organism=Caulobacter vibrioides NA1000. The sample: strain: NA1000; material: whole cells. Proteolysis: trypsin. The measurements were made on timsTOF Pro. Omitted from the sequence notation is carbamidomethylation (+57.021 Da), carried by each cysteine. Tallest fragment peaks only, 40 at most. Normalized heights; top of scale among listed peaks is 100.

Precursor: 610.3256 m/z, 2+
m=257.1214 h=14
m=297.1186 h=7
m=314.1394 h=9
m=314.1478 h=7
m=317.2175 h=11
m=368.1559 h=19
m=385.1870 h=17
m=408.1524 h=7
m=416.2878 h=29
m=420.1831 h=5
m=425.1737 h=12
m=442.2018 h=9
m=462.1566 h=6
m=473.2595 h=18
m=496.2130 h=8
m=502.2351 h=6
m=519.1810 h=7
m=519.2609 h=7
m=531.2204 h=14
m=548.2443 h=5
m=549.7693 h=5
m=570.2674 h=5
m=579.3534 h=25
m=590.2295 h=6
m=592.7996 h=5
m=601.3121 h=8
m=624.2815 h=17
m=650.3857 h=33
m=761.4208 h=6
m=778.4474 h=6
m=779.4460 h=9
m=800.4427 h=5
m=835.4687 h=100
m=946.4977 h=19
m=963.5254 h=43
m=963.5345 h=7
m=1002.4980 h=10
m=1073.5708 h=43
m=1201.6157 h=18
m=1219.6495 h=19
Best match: AGQQGQAYVVAK 0.99
Modifications: none | Formula: C53H86N16O17 | Error: +0.8 ppm | Share of listed intensity explained: 67% | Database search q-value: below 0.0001 | Protein's organism: Caulobacter vibrioides | Measured neutral mass: 1218.637 Da | Order not fixed by the main ion series: A1-Q3, A11-K12
Ion assignments: b3 (257.1214); internal GQQ (314.1478); y3 (317.2175); b4-NH3 (368.1559); b4 (385.1870); y4 (416.2878); b5-NH3 (425.1737); b5 (442.2018); b6 (570.2674); y5 (579.3534); p-H2O^2+ (601.3121); b7-NH3 (624.2815); y6 (650.3857); y7-NH3 (761.4208); y7 (778.4474); y8 (835.4687); y9-NH3 (946.4977); y9 (963.5254); b10 (1002.4980); p (1219.6495)